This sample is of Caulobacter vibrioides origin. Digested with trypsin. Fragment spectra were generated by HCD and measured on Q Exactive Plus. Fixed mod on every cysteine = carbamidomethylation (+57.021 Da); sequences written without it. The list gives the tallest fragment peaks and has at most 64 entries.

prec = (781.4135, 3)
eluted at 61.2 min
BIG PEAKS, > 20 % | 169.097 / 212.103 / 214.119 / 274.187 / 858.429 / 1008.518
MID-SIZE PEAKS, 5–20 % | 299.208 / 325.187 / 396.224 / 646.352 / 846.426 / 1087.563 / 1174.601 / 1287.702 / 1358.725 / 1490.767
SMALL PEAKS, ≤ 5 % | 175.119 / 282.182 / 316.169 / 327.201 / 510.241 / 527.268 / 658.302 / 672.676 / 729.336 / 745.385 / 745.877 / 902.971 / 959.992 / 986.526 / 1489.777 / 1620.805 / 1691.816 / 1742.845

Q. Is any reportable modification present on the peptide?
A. No modifications to list.

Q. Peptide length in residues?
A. 23 residues long.

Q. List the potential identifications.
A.
1) AAALPNIAMMALSTKPDGTVDVR [confident]

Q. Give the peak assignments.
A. 175.119 [y1]; 212.103 [int. PN]; 214.119 [b3]; 274.187 [y2]; 282.182 [int. ALP]; 299.208 [a4]; 316.169 [int. IAM]; 325.187 [int. LPN]; 327.201 [b4]; 396.224 [int. ALPN]; 527.268 [int. PNIAM]; 646.352 [y6]; 658.302 [int. PNIAMM]; 745.385 [y14^2+]; 846.426 [y16^2+]; 858.429 [y8]; 902.971 [y17^2+]; 959.992 [y18^2+]; 986.526 [y9]; 1008.518 [y19^2+]; 1087.563 [y10]; 1174.601 [y11]; 1287.702 [y12]; 1358.725 [y13]; 1489.777 [y14]; 1620.805 [y15]

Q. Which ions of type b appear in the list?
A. b3 and b4.

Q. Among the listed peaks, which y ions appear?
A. y1, y2, y6, y8, y9, y10, y11, y12, y13, y14, y15, y16, y17, y18 and y19.

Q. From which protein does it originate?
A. DUF4440 domain-containing protein (CCNA_00121, A0A0H3C2T4), residues 47 to 69.